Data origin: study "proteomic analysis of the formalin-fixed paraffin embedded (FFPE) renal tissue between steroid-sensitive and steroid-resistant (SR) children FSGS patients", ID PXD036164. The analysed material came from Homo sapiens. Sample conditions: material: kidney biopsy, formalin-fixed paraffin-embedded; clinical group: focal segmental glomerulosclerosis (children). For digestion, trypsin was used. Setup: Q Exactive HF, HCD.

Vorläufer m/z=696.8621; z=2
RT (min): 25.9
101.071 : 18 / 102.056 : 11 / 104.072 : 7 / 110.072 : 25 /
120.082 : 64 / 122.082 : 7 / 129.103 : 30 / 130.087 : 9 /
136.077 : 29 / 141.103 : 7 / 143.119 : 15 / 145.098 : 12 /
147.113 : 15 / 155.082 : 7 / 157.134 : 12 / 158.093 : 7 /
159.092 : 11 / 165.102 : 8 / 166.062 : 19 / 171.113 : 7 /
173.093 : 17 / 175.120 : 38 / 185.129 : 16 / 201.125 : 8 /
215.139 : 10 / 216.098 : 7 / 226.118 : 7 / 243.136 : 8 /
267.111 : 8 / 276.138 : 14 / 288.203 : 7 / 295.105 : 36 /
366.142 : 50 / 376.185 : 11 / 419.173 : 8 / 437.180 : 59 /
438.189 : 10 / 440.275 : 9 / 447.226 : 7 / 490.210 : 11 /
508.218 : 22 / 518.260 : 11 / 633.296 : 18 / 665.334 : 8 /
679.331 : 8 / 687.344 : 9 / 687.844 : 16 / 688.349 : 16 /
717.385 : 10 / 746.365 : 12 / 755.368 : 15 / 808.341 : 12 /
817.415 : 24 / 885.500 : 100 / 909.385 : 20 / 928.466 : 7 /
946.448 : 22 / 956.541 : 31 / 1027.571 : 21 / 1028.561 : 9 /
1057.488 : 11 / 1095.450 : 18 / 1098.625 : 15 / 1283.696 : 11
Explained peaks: 175.120 y1 +R; 885.500 y9; 956.541 y10 +A; 1027.571 y11 +A; 166.062 b1 +[+27.9949]-H; 295.105 b2 +E; 366.142 b3 +A; 437.180 b4 +A; 508.218 b5 +A; 158.093 y1-NH3; 419.173 b4-H2O; 490.210 b5-H2O; 267.111 a2; 688.349 parent-NH3++; 143.119 int LG-CO; 171.113 int LG; 226.118 int PAG; 102.056 immonium E; 110.072 immonium H; 120.082 immonium F
Match: [+27.9949]-HEAAAPAGAPLGFR
Posterior probability: 40%
Precursor neutral mass: 1391.710 Da